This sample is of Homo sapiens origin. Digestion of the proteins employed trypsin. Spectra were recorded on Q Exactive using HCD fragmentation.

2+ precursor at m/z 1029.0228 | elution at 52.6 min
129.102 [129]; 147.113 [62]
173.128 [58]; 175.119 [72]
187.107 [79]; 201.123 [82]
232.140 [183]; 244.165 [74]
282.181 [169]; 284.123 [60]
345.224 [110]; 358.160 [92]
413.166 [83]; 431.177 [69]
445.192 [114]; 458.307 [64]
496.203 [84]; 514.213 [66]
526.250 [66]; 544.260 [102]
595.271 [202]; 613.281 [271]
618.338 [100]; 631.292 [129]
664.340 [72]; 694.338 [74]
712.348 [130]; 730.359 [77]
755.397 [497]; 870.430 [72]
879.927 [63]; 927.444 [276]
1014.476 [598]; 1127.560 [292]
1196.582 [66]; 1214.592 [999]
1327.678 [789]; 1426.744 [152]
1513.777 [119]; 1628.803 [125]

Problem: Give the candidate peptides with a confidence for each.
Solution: VSIEDSVISLSGDHC(cam)IIGR
ID confidence: high, 99%

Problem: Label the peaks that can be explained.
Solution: 1214.592 y11 | 1327.678 y12 | 1014.476 y9 | 755.397 y6 | 1127.560 y10 | 927.444 y8 | 613.281 b6-H2O | 232.140 y2 | 282.181 b3-H2O | 1426.744 y13 | 712.348 b7-H2O | 631.292 b6 | 1628.803 y15 | 1513.777 y14 | 445.192 int. SIED | 345.224 y3 | 544.260 b5 | 618.338 y5 | 358.160 int. IED | 201.123 int. SI | 187.107 b2 | 730.359 b7 | 664.340 y12 2+ | 870.430 y7 | 175.119 y1 | 431.177 int. EDSV | 1196.582 y11-H2O | 526.250 b5-H2O | 458.307 y4 | 173.128 int. SI-CO

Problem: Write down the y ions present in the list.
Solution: y1, y2, y3, y4, y5, y6, y7, y8, y9, y10, y11, y12, y13, y14 and y15.